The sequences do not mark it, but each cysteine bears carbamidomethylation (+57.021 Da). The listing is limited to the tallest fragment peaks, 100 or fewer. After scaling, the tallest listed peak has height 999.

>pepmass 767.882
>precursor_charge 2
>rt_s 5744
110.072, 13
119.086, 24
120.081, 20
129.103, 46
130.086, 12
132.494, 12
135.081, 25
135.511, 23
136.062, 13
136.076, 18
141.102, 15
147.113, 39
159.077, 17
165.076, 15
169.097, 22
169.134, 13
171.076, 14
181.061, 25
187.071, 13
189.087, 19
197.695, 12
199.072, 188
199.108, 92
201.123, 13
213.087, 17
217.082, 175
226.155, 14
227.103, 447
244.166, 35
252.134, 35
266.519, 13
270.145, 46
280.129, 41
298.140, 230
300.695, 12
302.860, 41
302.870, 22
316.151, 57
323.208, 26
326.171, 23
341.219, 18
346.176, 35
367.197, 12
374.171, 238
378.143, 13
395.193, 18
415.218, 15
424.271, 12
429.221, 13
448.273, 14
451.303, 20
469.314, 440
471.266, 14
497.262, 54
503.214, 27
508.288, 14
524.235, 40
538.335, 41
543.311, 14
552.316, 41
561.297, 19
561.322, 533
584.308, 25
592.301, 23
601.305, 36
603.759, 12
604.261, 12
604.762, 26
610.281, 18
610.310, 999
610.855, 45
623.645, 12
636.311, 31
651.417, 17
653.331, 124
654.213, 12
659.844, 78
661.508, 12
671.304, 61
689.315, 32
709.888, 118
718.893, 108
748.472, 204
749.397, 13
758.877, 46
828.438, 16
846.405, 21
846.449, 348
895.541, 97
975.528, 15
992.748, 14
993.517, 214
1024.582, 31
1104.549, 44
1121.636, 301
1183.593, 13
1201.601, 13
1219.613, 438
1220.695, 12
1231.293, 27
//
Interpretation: ESVPEFPLS[Phospho]PPKK, probability 0.99
Modifications: phosphorylation on S9; Molecular formula: C68H108N15O23P; Bond coverage: 8 of 12; Taxon: Homo sapiens; Neutral mass: 1533.749 Da; Order not shown by the fragments: E1-S2, P4-E5, P10-K12
Peaks accounted for:
m/z 120.081: F immonium
m/z 129.103: y1-H2O
m/z 130.086: y1-NH3
m/z 147.113: y1
m/z 189.087: a2
m/z 199.072: b2-H2O
m/z 199.108: PE-CO internal
m/z 217.082: b2
m/z 226.155: PK internal
m/z 227.103: PE internal
m/z 298.140: b3-H2O
m/z 316.151: b3
m/z 323.208: PPK internal
m/z 326.171: VPE internal
m/z 374.171: PEF internal
m/z 378.143: PLS[Phospho] internal
m/z 395.193: b4-H2O
m/z 415.218: y7-NH3^2+
m/z 448.273: y8-H3PO4^2+
m/z 451.303: y4-H2O
m/z 469.314: y4
m/z 497.262: y8^2+
m/z 524.235: b5-H2O
m/z 538.335: y5-H3PO4
m/z 561.322: y10-H3PO4^2+
m/z 584.308: PEFPL internal
m/z 601.305: y10-H2O^2+
m/z 610.310: y10^2+
m/z 610.855: y11-H3PO4^2+
m/z 636.311: y5
m/z 651.417: y6-H3PO4
m/z 659.844: y11^2+
m/z 671.304: b6-H2O
m/z 689.315: b6
m/z 718.893: precursor-H3PO4^2+
m/z 748.472: y7-H3PO4
m/z 749.397: y6
m/z 758.877: precursor-H2O^2+
m/z 828.438: y7-H2O
m/z 846.449: y7
m/z 895.541: y8-H3PO4
m/z 993.517: y8
m/z 1024.582: y9-H3PO4
m/z 1104.549: y9-H2O
m/z 1121.636: y10-H3PO4
m/z 1201.601: y10-H2O
m/z 1219.613: y10
m/z 1220.695: y11-H3PO4

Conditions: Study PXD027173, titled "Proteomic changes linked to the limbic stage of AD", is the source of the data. Organism(s): Homo sapiens. Sample conditions: material: brain tissue, entorhinal cortex; clinical group: Alzheimer's disease (Braak stage III-IV); extract: Fe(III)-IMAC phosphopeptide enrichment. Protease used: trypsin. Spectra from Q Exactive HF, fragmentation method HCD.